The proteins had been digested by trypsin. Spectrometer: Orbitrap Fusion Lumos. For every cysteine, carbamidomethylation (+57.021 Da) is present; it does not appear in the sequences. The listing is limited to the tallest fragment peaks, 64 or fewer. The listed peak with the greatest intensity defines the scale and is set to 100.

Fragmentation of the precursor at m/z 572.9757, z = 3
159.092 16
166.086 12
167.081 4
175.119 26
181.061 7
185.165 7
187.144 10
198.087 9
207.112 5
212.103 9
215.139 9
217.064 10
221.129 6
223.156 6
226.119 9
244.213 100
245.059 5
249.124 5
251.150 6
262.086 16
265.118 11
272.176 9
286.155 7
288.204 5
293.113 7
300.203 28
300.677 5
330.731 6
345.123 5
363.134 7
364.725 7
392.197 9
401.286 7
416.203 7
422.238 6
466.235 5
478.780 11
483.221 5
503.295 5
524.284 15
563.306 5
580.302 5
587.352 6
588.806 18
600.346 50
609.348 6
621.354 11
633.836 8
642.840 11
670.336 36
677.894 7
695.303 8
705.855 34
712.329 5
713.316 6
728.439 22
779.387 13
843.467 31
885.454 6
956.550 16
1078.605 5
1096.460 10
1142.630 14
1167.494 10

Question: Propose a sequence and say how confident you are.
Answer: M(+15.99)NTLVWIDKPNTIR
Match confidence: 0.99
Alternative assignments: none

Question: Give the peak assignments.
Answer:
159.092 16 immonium W
166.086 12 none
167.081 4 none
175.119 26 y1
181.061 7 none
185.165 7 none
187.144 10 none
198.087 9 b2-CH4SO
207.112 5 none
212.103 9 none
215.139 9 none
217.064 10 none
221.129 6 none
223.156 6 none
226.119 9 none
244.213 100 none
245.059 5 b2-NH3
249.124 5 none
251.150 6 none
262.086 16 b2
265.118 11 none
272.176 9 none
286.155 7 none
288.204 5 y2
293.113 7 none
300.203 28 none
300.677 5 y5++
330.731 6 none
345.123 5 b3-H2O
363.134 7 b3
364.725 7 y6++
392.197 9 none
401.286 7 none
416.203 7 none
422.238 6 y7++
466.235 5 none
478.780 11 y8++
483.221 5 none
503.295 5 y4
524.284 15 none
563.306 5 y9-NH3++
580.302 5 none
587.352 6 none
588.806 18 none
600.346 50 y5
609.348 6 none
621.354 11 y10++
633.836 8 none
642.840 11 none
670.336 36 none
677.894 7 y11++
695.303 8 none
705.855 34 none
712.329 5 none
713.316 6 none
728.439 22 y6
779.387 13 none
843.467 31 y7
885.454 6 none
956.550 16 y8
1078.605 5 none
1096.460 10 none
1142.630 14 y9
1167.494 10 none

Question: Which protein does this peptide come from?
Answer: Calcium-transporting ATPase (EHI_054830, C4M2K1), residues 535 to 548; it is shared, with other genes numbering 1.

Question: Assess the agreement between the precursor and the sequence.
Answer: Error in ppm: +1.4 (calculated m/z 572.9749).